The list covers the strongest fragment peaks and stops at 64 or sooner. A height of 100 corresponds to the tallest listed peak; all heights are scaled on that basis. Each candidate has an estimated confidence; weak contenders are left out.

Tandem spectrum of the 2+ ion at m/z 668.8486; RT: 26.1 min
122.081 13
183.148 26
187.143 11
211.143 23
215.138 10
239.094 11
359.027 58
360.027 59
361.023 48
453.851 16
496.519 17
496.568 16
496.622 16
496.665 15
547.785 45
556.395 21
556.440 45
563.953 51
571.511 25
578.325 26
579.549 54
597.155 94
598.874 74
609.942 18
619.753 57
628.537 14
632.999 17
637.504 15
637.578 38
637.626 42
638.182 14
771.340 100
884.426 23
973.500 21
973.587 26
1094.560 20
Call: ELPILPMHDSGK
Conf.: 90%
PTMs: none | Error: -2.3 ppm | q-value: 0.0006 | Protein match: Dynein regulatory complex subunit 7 C-terminal domain-containing protein (SS50377_14676, V6LNV6) | Residues: 1183-1194 | Order not fixed by the main ion series: E1-L2, P3-I4, P6-K12
Annotated peaks:
a2 215.138
y10(2+) 547.785
y7 771.340
y8 884.426
y10 1094.560

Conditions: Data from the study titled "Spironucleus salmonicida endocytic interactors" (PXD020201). Taxon: Spironucleus salmonicida. Sample conditions: extract: native anti-HA co-immunoprecipitation eluate. Proteolysis: trypsin. Data acquired on Orbitrap Fusion Lumos.